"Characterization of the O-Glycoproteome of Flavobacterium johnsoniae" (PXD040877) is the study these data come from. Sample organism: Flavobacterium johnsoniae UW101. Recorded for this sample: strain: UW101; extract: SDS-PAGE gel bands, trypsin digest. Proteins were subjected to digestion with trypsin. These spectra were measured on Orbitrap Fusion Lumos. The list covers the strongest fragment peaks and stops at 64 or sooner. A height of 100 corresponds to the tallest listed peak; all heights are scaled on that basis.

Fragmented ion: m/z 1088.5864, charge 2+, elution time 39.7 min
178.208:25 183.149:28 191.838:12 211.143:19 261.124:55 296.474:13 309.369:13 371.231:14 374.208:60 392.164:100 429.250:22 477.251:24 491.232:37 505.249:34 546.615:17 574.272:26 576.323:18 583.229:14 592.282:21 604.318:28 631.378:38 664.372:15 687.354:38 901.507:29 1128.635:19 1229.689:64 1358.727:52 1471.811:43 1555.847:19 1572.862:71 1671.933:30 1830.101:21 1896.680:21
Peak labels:
631.378	y5
901.507	y8 +NGV
1128.635	y10 +NL
1229.689	y11 +T
1358.727	y12 +E
1471.811	y13 +L
1572.862	y14 +T
1671.933	y15 +V
211.143	b2 +LP
374.208	b3 +Y
505.249	b4 +M
604.318	b5 +V
371.231	y3-H2O
1555.847	y14-NH3
687.354	b6-H2O
183.149	a2
477.251	a4
576.323	a5
261.124	PY internal
392.164	PYM internal
491.232	PYMV internal
592.282	PYMVT internal
Interpretation: LPYMVTLETNLNGVKNEIK (confident, 99%)
Precursor mass error: -1.2 ppm
Share of listed intensity explained: 81%
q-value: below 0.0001
Protein's organism: Flavobacterium johnsoniae